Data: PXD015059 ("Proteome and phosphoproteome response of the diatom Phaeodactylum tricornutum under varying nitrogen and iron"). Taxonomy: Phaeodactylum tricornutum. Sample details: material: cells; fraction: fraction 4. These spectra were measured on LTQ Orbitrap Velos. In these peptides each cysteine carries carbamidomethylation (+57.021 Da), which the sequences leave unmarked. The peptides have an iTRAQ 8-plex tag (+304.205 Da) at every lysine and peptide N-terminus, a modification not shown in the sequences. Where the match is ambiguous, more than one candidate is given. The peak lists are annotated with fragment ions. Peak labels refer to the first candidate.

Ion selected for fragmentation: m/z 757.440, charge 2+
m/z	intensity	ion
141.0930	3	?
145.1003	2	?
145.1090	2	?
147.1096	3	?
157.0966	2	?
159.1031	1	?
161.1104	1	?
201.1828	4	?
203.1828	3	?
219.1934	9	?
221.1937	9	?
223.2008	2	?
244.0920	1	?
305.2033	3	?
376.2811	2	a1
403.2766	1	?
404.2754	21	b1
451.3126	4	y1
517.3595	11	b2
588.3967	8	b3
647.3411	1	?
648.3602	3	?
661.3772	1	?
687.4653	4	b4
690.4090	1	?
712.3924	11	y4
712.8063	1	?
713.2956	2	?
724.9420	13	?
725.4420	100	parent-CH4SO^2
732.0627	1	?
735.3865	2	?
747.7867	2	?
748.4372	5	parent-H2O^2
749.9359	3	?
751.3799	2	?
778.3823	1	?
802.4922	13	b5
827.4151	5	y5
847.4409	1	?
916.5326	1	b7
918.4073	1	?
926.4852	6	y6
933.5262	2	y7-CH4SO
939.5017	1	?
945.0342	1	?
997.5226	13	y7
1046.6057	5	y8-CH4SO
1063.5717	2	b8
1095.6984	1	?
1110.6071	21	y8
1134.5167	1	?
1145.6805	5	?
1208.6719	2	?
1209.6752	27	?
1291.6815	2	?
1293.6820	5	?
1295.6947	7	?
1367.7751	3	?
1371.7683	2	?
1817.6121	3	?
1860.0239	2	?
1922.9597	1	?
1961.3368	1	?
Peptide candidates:
1) VIAVDGGM(ox)K | firm
PTMs: oxidation on M8; Chemical formula: C52[13C]14H116N16[15N]2O19S; Monoisotopic mass: 1512.8795 Da; Neutral mass: 1512.865 Da; Order not fixed by the main ion series: none